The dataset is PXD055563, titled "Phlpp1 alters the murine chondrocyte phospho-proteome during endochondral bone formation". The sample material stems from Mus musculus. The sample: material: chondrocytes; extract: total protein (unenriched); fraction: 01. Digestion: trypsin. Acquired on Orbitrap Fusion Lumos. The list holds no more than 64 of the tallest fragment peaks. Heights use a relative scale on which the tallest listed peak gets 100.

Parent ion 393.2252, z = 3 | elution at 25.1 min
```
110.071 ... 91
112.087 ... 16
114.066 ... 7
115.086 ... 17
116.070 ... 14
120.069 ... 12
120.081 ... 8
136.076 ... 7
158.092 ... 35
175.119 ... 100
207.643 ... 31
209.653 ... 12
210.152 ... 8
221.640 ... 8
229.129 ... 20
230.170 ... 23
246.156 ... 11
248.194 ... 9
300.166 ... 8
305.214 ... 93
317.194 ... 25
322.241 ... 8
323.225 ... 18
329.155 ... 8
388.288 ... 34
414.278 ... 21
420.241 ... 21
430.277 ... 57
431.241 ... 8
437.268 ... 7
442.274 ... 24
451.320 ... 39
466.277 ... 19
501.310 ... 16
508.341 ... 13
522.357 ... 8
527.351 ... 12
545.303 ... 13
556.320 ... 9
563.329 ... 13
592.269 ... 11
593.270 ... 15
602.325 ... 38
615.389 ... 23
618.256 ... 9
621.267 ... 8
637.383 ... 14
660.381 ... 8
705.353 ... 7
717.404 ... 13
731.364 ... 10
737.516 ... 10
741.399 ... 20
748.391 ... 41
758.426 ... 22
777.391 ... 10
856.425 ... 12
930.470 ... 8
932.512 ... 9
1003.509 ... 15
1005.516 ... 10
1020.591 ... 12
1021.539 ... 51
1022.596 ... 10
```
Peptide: (+304.21)-DRGDLAAR - secure
Modified residues: a TMTpro tag on the N-terminus | Formula: C42[13C]7H85N15[15N]2O16 | Intensity explained: 43% | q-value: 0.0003 | Source protein: Ribonuclease H2 subunit B (Rnaseh2b, Q80ZV0) | Stretches of unproven order: none
Fragment annotation: 112.087 immonium R-NH3; 158.092 y1-NH3; 175.119 y1; 229.129 y2-NH3; 246.156 y2; 300.166 y3-NH3; 305.214 cleaved tag; 317.194 y3; 329.155 int RGD; 420.241 b1; 430.277 y4; 431.241 b5^2+; 545.303 y5; 602.325 y6; 731.364 b4-NH3; 741.399 y7-NH3; 748.391 b4; 758.426 y7; 932.512 b6